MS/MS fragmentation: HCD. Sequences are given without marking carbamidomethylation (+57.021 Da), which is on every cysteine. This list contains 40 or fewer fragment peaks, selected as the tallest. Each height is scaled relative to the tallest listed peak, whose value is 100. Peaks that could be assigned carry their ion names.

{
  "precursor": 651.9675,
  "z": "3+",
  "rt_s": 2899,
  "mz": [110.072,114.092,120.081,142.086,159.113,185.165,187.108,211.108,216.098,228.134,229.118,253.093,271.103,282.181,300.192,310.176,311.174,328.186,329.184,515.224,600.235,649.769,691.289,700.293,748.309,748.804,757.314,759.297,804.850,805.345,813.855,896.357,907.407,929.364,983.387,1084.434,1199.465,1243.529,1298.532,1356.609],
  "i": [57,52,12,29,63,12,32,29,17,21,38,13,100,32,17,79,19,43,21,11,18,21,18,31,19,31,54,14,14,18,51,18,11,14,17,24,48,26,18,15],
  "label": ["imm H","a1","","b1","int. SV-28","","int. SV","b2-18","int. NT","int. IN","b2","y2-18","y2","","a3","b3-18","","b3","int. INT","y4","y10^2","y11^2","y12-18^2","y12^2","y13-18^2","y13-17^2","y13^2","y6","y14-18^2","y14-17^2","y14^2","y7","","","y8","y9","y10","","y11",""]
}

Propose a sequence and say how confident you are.
(+42.01)-VSVINTVDTSHEDMIHD
Confidence: 0.99

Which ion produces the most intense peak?
Peak at m/z 271.103, assigned y2: the last 2 residues (HD), charge 1+.

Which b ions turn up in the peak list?
b1, b2 and b3.